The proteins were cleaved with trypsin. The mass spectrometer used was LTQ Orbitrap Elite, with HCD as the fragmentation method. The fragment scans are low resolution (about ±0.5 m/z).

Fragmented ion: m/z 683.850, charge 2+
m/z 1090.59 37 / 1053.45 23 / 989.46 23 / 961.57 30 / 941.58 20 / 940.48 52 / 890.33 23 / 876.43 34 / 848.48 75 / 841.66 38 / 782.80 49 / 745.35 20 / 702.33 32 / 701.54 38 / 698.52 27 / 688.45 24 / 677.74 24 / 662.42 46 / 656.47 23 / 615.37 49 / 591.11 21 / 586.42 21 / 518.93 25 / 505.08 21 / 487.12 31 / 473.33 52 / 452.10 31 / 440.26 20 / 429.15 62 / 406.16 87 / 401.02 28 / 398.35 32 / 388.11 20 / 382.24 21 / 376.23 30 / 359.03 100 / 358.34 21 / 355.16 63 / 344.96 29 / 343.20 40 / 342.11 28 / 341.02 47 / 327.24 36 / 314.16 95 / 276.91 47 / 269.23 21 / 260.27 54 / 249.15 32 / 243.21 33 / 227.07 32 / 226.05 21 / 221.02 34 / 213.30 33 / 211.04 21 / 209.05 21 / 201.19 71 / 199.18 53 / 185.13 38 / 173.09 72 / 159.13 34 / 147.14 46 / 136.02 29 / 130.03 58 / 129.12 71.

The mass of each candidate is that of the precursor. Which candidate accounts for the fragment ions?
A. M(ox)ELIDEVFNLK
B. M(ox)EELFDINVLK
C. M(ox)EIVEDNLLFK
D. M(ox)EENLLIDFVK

The answer is B, M(ox)EELFDINVLK. b and y ion matches: 4 for A, 12 for B, 3 for C and 5 for D.

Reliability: secure
Labelled peaks: 147.14 y1, 260.27 y2, 473.33 y4, 586.42 y5, 701.54 y6, 848.48 y7, 961.57 y8, 1090.59 y9, 406.16 b3, 129.12 y1-H2O, 388.11 b3-H2O, 876.43 b7-H2O, 249.15 a2